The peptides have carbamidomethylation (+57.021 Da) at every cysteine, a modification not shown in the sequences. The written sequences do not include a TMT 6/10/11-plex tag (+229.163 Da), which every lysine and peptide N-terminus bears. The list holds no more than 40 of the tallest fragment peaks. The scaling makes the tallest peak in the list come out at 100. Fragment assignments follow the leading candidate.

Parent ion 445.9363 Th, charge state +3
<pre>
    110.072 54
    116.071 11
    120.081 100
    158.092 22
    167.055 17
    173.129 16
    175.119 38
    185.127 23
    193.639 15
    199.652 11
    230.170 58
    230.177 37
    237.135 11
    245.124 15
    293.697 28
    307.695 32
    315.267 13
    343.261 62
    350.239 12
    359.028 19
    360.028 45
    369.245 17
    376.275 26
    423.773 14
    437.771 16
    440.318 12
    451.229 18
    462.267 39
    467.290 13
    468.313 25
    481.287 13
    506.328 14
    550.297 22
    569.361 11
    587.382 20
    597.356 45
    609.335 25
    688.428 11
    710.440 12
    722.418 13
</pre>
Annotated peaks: 175.119 is y1, 462.267 is y4, 609.335 is y5, 722.418 is y6, 193.639 is b1²⁺, 307.695 is b3²⁺, 437.771 is b5²⁺, 481.287 is b6²⁺, 158.092 is y1-NH3, 245.124 is y2-NH3, 468.313 is b2-NH3, 597.356 is b3-NH3, 710.440 is b4-NH3, 120.081 is imm(F), 230.170 is tag ion
Top candidate: RVELFSLSR
Confidence: 99%
Modified residues: only the fixed ones
Precursor error: -0.2 ppm
Share of listed intensity explained: 47%
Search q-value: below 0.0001
Organism: Homo sapiens
Precursor neutral mass: 1334.787 Da

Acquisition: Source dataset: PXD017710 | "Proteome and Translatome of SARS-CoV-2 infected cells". Organism(s): Homo sapiens. Sample conditions: run type: fraction series; material: cells; fraction: 7. Proteolytic enzyme: trypsin. Which instrument and fragmentation? Q Exactive HF and HCD.